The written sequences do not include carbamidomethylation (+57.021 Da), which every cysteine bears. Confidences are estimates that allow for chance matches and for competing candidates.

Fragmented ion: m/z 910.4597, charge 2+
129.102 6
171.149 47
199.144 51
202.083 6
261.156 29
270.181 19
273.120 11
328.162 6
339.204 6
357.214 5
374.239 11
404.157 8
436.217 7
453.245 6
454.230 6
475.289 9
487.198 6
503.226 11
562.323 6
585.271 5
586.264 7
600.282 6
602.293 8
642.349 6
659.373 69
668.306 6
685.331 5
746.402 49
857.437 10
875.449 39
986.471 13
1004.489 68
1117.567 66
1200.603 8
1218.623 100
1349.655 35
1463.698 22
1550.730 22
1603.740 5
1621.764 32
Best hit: VVASNMTLEESPSTINK
How sure: very high
Formula: C76H130N20O29S
Theoretical neutral mass: 1818.9033 Da
Precursor mass error: +0.8 ppm
Share of listed intensity explained: 94%
Bonds covered: 14 of 16
From protein: Glycine cleavage system H protein (SMACR_07976, A0A8S8ZPK6)
Protein's organism: Sordaria macrospora
Order not fixed by the main ion series: N16-K17
Peak identities: y1-H2O at 129.102 | a2 at 171.149 | b2 at 199.144 | internal SN at 202.083 | y2 at 261.156 | b3 at 270.181 | internal ASN at 273.120 | b4-H2O at 339.204 | b4 at 357.214 | y3 at 374.239 | internal ASNM at 404.157 | b5-H2O at 453.245 | b5-NH3 at 454.230 | y4 at 475.289 | y5 at 562.323 | b6-NH3 at 585.271 | b6 at 602.293 | y6-NH3 at 642.349 | y6 at 659.373 | b7-H2O at 685.331 | y7 at 746.402 | y8-H2O at 857.437 | y8 at 875.449 | y9-H2O at 986.471 | y9 at 1004.489 | y10 at 1117.567 | y11-H2O at 1200.603 | y11 at 1218.623 | y12 at 1349.655 | y13 at 1463.698 | y14 at 1550.730 | y15-H2O at 1603.740 | y15 at 1621.764

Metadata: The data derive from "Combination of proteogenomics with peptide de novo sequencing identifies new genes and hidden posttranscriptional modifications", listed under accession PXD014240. The sample was taken from Sordaria macrospora. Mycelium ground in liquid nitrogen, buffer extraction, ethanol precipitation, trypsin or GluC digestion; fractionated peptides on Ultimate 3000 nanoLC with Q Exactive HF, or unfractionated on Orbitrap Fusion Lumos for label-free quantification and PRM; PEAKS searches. Conditions of this sample: strain: R19027 (wild type); genotype: wild type; genome: PRJNA391581; material: mycelium; time: 7 days; medium: BMM liquid medium; method: trypsin digestion, pH 8. Proteins were cut into peptides with trypsin.